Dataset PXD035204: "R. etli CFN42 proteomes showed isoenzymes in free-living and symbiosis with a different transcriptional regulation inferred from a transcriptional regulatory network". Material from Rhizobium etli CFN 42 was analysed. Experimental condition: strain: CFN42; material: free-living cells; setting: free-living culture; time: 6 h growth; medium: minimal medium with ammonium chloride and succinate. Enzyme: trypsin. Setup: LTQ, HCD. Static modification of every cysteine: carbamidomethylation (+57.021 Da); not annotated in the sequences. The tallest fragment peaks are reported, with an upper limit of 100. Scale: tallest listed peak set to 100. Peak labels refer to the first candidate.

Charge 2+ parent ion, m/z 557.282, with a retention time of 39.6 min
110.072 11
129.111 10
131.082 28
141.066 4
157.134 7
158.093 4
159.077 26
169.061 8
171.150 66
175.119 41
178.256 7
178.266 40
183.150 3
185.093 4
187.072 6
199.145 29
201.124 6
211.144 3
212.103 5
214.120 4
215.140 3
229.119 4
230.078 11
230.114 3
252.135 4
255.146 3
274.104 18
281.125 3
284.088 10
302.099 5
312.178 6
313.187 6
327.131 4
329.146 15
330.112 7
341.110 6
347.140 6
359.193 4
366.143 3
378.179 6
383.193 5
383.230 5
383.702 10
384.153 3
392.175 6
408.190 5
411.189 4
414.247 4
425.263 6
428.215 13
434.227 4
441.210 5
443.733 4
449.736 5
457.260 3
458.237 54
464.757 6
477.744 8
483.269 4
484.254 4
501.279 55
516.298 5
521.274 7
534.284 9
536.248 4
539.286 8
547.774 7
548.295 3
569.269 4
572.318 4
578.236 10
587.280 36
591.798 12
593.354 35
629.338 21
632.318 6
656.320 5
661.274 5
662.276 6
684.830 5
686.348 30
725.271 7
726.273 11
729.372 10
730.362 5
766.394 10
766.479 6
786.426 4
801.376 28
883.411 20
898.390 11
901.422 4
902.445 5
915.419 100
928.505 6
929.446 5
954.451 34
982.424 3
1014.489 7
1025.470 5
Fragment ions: 915.419 -> y8 | 171.150 -> a2 | 458.237 -> y4 | 175.119 -> y1 | 587.280 -> y5 | 686.348 -> y6 | 199.145 -> b2 | 801.376 -> y7 | 329.146 -> int VND | 428.215 -> b4 | 898.390 -> y8-NH3 | 1014.489 -> y9 | 313.187 -> b3 | 441.210 -> y4-NH3 | 569.269 -> y5-H2O | 158.093 -> y1-NH3 | 411.189 -> b4-NH3
Best hit: VVNDVEPADR - very high, 99%
Modifications: none | Molecular formula: C46H76N14O18 | Calculated monoisotopic mass: 1112.5462 Da | Bond coverage: 7 of 9 | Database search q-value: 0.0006 | Protein match: Probable sugar ABC transporter, ATP-binding protein (RHE_PB00147, Q2K270) | Protein's organism: Rhizobium etli | Residues whose order the peaks leave open: P7-D9
Likely interfering peptide: TGDIM[Oxidation]ADGCR [z=2] - 159.077 -> b2 | 274.104 -> b3 | 392.175 -> y3 | 578.236 -> y5 | 725.271 -> y6